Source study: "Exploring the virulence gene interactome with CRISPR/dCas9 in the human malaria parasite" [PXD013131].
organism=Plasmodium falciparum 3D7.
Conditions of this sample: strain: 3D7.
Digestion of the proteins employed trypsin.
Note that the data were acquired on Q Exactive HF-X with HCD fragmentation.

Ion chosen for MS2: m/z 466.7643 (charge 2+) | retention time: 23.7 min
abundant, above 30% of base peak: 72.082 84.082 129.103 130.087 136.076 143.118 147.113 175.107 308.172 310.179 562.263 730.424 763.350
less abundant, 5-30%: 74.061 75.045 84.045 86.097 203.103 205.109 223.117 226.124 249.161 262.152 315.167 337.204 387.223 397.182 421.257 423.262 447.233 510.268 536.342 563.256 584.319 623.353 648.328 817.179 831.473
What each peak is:
147.11 y(1) +K
310.18 y(2) +Y
423.26 y(3) +I
536.34 y(4) +I
337.20 y(5)++ +H
730.42 y(6) +G
831.47 y(7) +T
203.10 b(2) +TT
397.18 b(4) +GH
510.27 b(5) +I
623.35 b(6) +I
129.10 y(1)-H2O
130.09 y(1)-NH3
74.06 a(1)
175.11 a(2)
308.17 int(GHI)
421.26 int(GHII)
84.08 immonium K-NH3
86.10 immonium L/I
136.08 immonium Y
Top hit: TTGHIIYK (confident)
PTMs: none; Theoretical neutral mass: 931.5127 Da; Cleavages seen: 7 of 7; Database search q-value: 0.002; Protein match: Elongation factor 1-alpha (PF3D7_1357000, Q8I0P6); Location: 23-30; Organism: Plasmodium falciparum; Termini: one end was not made by the enzyme